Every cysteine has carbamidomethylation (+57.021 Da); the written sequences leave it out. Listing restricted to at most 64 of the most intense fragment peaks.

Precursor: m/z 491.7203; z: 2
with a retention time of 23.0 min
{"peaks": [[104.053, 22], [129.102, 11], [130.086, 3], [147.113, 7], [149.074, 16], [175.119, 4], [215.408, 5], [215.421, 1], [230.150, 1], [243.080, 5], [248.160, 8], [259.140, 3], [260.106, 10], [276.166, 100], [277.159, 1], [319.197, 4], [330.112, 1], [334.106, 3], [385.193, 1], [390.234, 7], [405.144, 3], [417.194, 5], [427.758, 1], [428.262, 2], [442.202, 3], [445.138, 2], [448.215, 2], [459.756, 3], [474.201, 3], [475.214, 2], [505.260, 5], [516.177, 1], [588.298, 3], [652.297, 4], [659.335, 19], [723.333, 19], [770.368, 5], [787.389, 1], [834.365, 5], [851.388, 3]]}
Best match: MQAM(ox)DAATK (prob. 0.99)
Modifications: oxidation on M4; Theoretical neutral mass: 981.4260 Da; Explained intensity: 49%; Backbone bonds with an ion: 8 of 8; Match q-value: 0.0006; Neutral mass: 981.426 Da
Peak assignments: 104.053 is immonium M, 723.333 is y7, 659.335 is y7-CH4SO, 129.102 is y1-H2O, 260.106 is b2, 248.160 is y2, 390.234 is y4, 147.113 is y1, 834.365 is y8-NH3, 243.080 is b2-NH3, 417.194 is y8-H2O 2+, 505.260 is y5, 319.197 is y3, 652.297 is y6, 130.086 is y1-NH3, 588.298 is y6-CH4SO, 851.388 is y8, 405.144 is AM(ox)DA internal, 334.106 is AM(ox)D internal, 787.389 is y8-CH4SO, 230.150 is y2-H2O

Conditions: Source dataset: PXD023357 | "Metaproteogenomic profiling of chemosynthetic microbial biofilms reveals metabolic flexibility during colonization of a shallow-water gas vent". Conditions of this sample: organism: microbial mat metagenome (Epsilon- and Gammaproteobacteria); material: filamentous microbial biofilm; setting: shallow-water marine gas vent, about 3 m depth; extract: total protein, Laemmli buffer and urea, in-gel trypsin digest; method: label-free nanoLC-MS/MS, C18, Q Exactive HF, data-dependent acquisition. The enzyme used for digestion was trypsin.